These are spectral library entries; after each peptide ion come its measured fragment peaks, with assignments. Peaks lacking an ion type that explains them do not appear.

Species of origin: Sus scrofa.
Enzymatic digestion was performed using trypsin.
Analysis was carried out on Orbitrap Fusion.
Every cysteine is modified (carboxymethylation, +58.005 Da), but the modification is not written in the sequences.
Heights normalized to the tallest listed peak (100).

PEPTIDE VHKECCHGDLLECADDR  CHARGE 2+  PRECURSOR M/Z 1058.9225
175.118:42.2 y1+
237.134:33.6 b2+
266.160:7.7 HK internal
290.146:59.9 y2+
405.170:8.4 y3+
476.207:9.3 y4+
494.274:21.3 b4+
637.223:25.6 y5+
655.284:14.1 b5+
766.265:12.1 y6+
816.307:16.8 b6+
879.356:12.6 y7+
940.858:100.0 y15++
953.361:23.8 b7+
992.436:40.1 y8+
1009.386:36.9 y16++
1049.916:18.9 p-H2O++
1050.418:50.8 p-NH3++
1107.459:10.8 y9+
1125.407:25.1 b9+
1164.479:48.4 y10+
1238.498:10.0 b10+
1301.540:23.0 y11+
1351.573:11.2 b11+
1462.553:14.7 y12+
1480.632:12.2 b12+
1623.561:18.6 y13+
1752.607:35.8 y14+
1827.694:33.3 b15+
1942.719:24.3 b16+
How sure: 99%

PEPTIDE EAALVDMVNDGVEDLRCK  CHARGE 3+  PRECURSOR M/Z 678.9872
173.092:18.4 a2+
367.199:20.7 b4-H2O+
653.311:20.6 y11++
718.831:31.3 y12++
767.830:18.9 y13-NH3++
776.344:100.0 y13++
821.390:17.7 y6+
825.877:75.1 y14++
882.424:21.4 y15++
917.931:20.3 y16++
977.473:28.7 y8+
1206.542:34.5 y10+
How sure: 99%

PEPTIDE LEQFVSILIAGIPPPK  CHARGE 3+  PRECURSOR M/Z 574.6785
341.219:11.0 y3+
438.272:100.0 y4+
608.378:27.2 y6+
617.332:5.3 b5+
679.416:46.0 y7+
792.498:13.9 y8+
799.438:17.3 b7-H2O+
817.445:10.9 b7+
912.519:9.1 b8-H2O+
913.507:4.8 b8-NH3+
930.533:10.6 b8+
How sure: 99%

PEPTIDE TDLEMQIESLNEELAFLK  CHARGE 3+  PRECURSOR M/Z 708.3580
407.262:35.7 y3+
459.210:33.5 b4+
590.247:28.0 b5+
591.376:30.7 y5+
718.310:39.6 b6+
720.428:47.0 y6+
849.469:34.1 y7+
963.513:100.0 y8+
1163.636:51.4 y10+
How sure: 99%

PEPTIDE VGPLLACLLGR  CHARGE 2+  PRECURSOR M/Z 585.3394
129.102:3.4 a2+
155.081:5.6 GP internal
175.119:3.2 y1+
183.148:18.3 PL-CO internal
211.143:13.7 PL internal
232.139:6.0 y2+
254.149:6.6 b3+
268.165:11.4 GPL internal
324.229:6.1 PLL internal
339.238:17.2 a4+
345.223:5.9 y3+
367.234:8.2 b4+
381.248:7.3 GPLL internal
452.321:7.5 a5+
458.311:4.2 y4+
480.317:5.9 b5+
507.294:51.2 y9++
535.802:4.9 y10++
551.352:3.6 b6+
619.323:32.6 y5+
690.360:100.0 y6+
803.444:79.4 y7+
916.527:19.6 y8+
1013.577:6.1 y9+
1070.601:6.1 y10+
How sure: 99%